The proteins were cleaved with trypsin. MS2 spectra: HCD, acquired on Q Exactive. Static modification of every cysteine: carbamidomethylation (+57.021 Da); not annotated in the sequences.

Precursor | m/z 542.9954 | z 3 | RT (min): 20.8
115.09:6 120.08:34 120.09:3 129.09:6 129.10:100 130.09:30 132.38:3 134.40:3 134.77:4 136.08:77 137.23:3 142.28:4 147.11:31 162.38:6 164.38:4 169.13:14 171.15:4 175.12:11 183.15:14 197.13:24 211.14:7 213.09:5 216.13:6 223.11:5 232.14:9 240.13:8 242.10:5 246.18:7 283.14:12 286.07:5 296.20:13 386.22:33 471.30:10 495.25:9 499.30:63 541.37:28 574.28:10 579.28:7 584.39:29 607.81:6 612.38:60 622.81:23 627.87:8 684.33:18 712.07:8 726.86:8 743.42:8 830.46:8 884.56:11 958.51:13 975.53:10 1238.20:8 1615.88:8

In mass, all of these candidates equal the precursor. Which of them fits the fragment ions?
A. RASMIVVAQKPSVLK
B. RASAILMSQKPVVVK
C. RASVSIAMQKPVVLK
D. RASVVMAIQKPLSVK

Select B (RASAILMSQKPVVVK).

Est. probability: 99%
Identified fragments: y1-H2O 129.10; y1-NH3 130.09; y1 147.11; y2 246.18; PVV internal 296.20; b4 386.22; a5 471.30; b5 499.30; y5 541.37; a6 584.39; b6 612.38; b7 743.42; b8 830.46; y8 884.56; b9 958.51